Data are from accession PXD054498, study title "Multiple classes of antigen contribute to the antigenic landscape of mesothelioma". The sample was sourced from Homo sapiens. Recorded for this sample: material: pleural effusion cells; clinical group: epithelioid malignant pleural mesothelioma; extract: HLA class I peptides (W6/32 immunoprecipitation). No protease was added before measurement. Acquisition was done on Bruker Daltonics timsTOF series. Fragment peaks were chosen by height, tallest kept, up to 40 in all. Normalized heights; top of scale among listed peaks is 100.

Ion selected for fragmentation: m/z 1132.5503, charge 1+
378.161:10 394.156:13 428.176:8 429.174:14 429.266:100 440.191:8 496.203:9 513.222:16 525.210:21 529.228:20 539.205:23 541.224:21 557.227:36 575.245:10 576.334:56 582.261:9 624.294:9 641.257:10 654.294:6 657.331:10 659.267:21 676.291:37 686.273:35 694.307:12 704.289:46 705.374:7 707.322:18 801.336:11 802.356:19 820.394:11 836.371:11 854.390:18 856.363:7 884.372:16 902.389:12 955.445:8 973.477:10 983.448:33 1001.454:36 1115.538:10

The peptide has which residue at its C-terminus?
L/I = leucine or isoleucine.

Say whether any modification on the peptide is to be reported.
Negative.

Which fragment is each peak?
378.161 int. TEF
394.156 int. YTE
428.176 b3
429.266 y4
529.228 a4
539.205 b4-H2O
541.224 int. YTEF
557.227 b4
576.334 y5
676.291 a5
686.273 b5-H2O
704.289 b5
705.374 y6
801.336 b6
884.372 b7-H2O
902.389 b7
983.448 b8-H2O
1001.454 b8
1115.538 parent-NH3

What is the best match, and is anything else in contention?
YYTEFPTVL
Probability: 99%

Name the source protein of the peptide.
Histone acetyltransferase type B catalytic subunit (HAT1, O14929), residues 263 to 271.

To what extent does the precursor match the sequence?
By calculation the m/z is 1132.5561, which means an error of -5.1 ppm.

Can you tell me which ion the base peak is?
The peak at m/z 429.266 is the ion y4, which here means the last 4 residues (PTVL), charge 1+.

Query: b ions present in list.
b3, b4, b5, b6, b7 and b8.